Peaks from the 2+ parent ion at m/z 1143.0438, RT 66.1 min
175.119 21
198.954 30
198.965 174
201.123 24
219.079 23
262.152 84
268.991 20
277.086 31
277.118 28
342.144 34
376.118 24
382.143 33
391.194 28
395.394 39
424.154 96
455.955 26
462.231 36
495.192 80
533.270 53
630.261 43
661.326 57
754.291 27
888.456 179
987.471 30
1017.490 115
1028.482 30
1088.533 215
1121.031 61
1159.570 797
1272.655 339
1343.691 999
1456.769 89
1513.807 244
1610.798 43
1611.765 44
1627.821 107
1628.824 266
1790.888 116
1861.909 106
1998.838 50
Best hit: FEM[+15.9949]AYNGIAIAAENLQAAESR, 99%
Modified residues: oxidation on M3
Calculated monoisotopic mass: 2284.0794 Da
Error: -2.8 ppm
Matched intensity: 79%
Bonds covered: 18 of 20
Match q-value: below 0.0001
Residues the ladder does not order: F1-E2, N14-L15
Marked peaks: 175.119 (y1), 219.079 (internal M[+15.9949]A), 262.152 (y2), 277.086 (internal EM[+15.9949]), 277.118 (b2), 382.143 (internal M[+15.9949]AY), 391.194 (y3), 424.154 (b3), 462.231 (y4), 495.192 (b4), 533.270 (y5), 661.326 (y6), 754.291 (b6-H2O), 888.456 (y8), 1017.490 (y9), 1088.533 (y10), 1159.570 (y11), 1272.655 (y12), 1343.691 (y13), 1456.769 (y14), 1513.807 (y15), 1610.798 (y16-NH3), 1627.821 (y16), 1790.888 (y17)

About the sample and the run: Sample details: organism: Treponema phagedenis; material: cell pellet. The proteins underwent trypsin digestion. MS/MS acquired on Q Exactive.